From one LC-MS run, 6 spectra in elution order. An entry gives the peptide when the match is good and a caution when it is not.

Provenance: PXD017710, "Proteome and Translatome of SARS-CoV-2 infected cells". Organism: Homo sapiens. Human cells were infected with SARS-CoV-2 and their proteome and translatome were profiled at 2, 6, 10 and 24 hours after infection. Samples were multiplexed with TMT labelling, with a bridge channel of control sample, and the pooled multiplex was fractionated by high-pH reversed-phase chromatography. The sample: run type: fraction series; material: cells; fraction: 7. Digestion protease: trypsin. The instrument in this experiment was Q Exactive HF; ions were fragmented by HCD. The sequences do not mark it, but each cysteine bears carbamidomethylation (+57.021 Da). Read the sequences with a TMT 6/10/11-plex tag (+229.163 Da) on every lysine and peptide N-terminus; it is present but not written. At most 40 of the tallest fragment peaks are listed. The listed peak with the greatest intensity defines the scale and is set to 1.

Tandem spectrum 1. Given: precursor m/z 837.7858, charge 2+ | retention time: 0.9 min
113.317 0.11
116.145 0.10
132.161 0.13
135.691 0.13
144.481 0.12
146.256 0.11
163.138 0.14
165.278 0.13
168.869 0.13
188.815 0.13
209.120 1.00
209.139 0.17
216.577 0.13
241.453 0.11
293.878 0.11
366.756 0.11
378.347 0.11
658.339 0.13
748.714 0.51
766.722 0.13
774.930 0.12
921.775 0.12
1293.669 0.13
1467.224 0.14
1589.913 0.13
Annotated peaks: nothing assigned
Putative IDs: none found

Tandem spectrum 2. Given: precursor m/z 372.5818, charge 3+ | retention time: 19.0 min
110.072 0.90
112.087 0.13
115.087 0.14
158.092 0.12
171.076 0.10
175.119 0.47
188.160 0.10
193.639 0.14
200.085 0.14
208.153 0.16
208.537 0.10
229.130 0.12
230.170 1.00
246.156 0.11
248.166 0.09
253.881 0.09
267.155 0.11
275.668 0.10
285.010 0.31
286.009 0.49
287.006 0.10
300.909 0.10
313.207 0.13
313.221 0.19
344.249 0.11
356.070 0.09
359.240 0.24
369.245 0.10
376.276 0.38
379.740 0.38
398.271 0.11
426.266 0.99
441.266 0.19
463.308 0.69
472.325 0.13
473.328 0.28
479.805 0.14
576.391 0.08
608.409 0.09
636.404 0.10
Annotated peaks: nothing assigned
Putative IDs: no peptide assigned

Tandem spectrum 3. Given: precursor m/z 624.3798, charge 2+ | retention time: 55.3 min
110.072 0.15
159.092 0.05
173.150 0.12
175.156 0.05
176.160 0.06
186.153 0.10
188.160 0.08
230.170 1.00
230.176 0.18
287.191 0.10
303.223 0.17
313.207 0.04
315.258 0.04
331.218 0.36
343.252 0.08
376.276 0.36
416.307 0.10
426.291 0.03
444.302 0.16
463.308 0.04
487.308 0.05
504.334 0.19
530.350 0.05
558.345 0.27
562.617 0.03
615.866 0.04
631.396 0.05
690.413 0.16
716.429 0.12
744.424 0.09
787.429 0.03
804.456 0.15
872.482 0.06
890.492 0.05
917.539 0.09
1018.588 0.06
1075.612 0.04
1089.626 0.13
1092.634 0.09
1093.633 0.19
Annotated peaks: nothing assigned
Putative IDs: unknown

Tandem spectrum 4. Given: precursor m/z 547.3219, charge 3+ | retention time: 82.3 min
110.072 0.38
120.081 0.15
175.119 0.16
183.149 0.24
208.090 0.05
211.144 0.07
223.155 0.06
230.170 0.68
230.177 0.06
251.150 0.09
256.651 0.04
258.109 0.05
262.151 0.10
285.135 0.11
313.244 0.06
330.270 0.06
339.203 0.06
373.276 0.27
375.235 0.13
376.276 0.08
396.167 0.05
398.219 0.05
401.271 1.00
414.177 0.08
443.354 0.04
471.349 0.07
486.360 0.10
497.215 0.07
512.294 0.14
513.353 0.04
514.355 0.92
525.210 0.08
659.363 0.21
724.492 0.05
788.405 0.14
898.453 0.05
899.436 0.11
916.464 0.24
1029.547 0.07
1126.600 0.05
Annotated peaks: nothing assigned
Putative IDs: none found

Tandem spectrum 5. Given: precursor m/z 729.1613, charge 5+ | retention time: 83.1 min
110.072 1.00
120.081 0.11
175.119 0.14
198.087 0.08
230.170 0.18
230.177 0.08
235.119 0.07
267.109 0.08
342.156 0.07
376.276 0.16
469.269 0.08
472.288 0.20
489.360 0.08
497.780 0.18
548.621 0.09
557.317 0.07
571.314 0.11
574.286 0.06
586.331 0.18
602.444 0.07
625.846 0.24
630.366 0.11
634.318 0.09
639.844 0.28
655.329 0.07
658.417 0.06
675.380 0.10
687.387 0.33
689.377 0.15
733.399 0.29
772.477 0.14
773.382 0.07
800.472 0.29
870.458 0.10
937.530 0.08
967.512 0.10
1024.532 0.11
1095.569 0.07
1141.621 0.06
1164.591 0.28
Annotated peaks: nothing assigned
Putative IDs: unknown

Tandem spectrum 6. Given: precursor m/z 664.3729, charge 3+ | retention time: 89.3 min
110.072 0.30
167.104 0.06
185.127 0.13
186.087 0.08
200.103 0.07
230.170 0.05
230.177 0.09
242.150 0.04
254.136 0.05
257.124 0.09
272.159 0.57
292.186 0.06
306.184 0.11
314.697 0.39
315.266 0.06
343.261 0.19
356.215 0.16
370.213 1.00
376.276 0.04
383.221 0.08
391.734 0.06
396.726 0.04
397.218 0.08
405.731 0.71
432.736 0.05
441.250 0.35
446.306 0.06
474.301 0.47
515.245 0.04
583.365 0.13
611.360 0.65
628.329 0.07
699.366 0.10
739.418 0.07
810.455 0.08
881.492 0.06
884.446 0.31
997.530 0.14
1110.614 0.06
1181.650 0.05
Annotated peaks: nothing assigned
Putative IDs: unknown